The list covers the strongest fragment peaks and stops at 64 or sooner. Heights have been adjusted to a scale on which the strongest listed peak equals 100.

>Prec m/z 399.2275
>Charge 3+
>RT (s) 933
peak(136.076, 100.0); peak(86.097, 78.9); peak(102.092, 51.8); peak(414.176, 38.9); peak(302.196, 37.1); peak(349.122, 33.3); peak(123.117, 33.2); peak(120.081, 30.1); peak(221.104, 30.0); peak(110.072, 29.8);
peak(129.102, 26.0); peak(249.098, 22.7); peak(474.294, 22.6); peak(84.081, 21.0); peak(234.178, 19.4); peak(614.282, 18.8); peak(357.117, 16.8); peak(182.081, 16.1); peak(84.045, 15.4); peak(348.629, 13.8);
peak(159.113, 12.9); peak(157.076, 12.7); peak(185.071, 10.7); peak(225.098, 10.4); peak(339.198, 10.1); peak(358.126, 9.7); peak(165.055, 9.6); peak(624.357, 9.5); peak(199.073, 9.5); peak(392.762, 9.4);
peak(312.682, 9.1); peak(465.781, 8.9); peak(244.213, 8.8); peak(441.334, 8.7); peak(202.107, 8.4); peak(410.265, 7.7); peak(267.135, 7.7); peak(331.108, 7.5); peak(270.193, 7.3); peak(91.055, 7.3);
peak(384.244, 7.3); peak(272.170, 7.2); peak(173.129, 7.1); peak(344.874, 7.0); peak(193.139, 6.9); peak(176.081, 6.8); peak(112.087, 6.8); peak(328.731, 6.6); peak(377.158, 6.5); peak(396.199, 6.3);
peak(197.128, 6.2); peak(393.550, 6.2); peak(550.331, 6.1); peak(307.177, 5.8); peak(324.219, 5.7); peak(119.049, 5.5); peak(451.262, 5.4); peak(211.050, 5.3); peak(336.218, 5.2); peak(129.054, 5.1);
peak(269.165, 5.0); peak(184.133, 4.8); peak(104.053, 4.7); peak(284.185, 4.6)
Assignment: [-17.0265]-QHQRLVRLY
Est. probability: 99%
PTMs: cyclisation to pyroglutamate on the N-terminus
Elemental formula: C54H86N18O13
Precursor error: -1.3 ppm
Bond coverage: 6 of 8
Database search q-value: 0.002
From protein: Tyrosine-protein kinase Lck (LCK, P06239)
Protein's organism: Homo sapiens
Neutral mass: 1194.661 Da
Order taken from the database: Q1-H2, R7-L8
What each peak is: y(1) = 182.08; y(3) = 451.26; y(4) = 550.33; y(6)^2 = 410.27; y(7)^2 = 474.29; b(2) = 249.10; b(3) = 377.16; b(4)^2 = 267.14; y(7)-NH3^2 = 465.78; a(1) = 84.05; a(2) = 221.10; parent-NH3^3 = 393.55; immonium L/I = 86.10; immonium H = 110.07; immonium R-NH3 = 112.09; immonium Y = 136.08

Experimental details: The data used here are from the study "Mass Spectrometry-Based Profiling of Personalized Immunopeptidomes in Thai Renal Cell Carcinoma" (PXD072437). The specimen is from Homo sapiens. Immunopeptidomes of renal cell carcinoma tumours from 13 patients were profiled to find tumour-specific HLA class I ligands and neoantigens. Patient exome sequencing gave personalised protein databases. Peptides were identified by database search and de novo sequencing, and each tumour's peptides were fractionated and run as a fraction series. The sample: material: kidney tumour tissue; clinical group: renal cell carcinoma; extract: HLA class I immunopeptides (W6/32 immunoprecipitation); fraction: 2. No protease was used to prepare these peptides. Tandem mass spectra were obtained on Q Exactive HF.